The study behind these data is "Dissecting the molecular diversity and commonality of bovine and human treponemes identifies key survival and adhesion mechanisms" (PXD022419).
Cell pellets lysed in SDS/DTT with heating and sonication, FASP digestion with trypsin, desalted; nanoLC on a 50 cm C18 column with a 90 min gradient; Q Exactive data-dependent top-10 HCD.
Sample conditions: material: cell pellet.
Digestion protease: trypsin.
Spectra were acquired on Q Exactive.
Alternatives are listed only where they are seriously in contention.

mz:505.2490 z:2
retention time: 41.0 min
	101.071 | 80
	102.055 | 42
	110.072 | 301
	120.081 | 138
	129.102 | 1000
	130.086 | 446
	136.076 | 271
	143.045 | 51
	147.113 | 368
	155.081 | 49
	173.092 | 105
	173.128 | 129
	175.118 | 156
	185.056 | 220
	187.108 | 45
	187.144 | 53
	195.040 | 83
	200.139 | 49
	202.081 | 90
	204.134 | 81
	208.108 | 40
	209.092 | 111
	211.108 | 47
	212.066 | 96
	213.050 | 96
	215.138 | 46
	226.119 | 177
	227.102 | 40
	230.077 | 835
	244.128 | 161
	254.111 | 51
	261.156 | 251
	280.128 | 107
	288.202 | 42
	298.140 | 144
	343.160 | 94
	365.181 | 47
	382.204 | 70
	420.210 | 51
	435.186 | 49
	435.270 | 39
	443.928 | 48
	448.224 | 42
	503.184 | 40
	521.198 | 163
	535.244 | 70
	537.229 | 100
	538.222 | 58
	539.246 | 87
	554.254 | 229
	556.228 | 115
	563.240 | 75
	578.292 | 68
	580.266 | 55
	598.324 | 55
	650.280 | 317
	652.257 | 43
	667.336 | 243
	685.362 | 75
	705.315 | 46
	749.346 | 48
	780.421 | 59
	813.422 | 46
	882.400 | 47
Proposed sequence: DNLLGDVNK plus a sodium ion in place of a proton (+21.982 Da), site not determined, probability 90%
From protein: Cyclohex-1-ene-1-carbonyl-CoA dehydrogenase (bcd, A0A0B7GY05)
Fragment assignments: 129.10 y1-H2O, 130.09 y1-NH3, 147.11 y1, 202.08 a2, 212.07 b2-H2O, 213.05 b2-NH3, 230.08 b2, 244.13 y2-NH3, 261.16 y2, 343.16 b3, 382.20 y7-NH3++, 537.23 y5-NH3, 554.25 y5, 650.28 b6, 667.34 y6, 749.35 b7, 780.42 y7